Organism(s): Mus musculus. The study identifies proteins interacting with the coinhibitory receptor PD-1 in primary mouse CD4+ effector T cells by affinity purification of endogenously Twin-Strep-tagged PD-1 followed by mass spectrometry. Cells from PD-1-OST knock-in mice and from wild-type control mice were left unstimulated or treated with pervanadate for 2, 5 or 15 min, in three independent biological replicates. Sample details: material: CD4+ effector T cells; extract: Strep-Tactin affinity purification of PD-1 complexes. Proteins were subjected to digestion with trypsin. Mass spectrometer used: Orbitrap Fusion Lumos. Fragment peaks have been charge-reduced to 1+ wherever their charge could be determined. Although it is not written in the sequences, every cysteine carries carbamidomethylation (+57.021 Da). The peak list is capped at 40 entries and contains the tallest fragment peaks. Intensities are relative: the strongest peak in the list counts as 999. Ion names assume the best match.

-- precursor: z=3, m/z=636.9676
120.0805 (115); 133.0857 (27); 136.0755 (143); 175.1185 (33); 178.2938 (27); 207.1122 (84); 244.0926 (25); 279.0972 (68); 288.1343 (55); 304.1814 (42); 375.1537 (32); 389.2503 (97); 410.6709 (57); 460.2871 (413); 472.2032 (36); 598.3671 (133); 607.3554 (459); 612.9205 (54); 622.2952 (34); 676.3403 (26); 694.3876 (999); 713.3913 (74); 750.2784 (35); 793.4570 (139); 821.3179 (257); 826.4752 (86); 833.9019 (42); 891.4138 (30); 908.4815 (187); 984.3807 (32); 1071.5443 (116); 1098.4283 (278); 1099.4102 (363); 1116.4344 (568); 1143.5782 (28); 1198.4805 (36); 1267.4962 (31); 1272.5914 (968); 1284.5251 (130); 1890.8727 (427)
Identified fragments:
Imm-F: 120.0805
Imm-Y: 136.0755
y1: 175.1185
b2: 244.0926
internal YD: 279.0972
y5 2+: 304.1814
b6-H2O 2+: 375.1537
y3: 389.2503
b7-H2O 2+: 410.6709
y4: 460.2871
y5: 607.3554
y6: 694.3876
b6-NH3: 750.2784
y7: 793.4570
b7-NH3: 821.3179
y8: 908.4815
b8-NH3: 984.3807
y9: 1071.5443
b9-H2O: 1098.4283
b9-NH3: 1099.4102
b9: 1116.4344
b10-NH3: 1198.4805
b11-H2O: 1284.5251
Suggested sequence: QDWEHAAYDVSFATIR, probability 0.99
Theoretical neutral mass: 1907.8802 Da
Share of listed intensity explained: 68%
Cleavages seen: 9 of 15
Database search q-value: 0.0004
Protein match: Signal transducer and activator of transcription 1 (Stat1, P42225)
Protein's organism: Mus musculus
Order not shown by the fragments: Q1-D2, W3-A7, T14-I15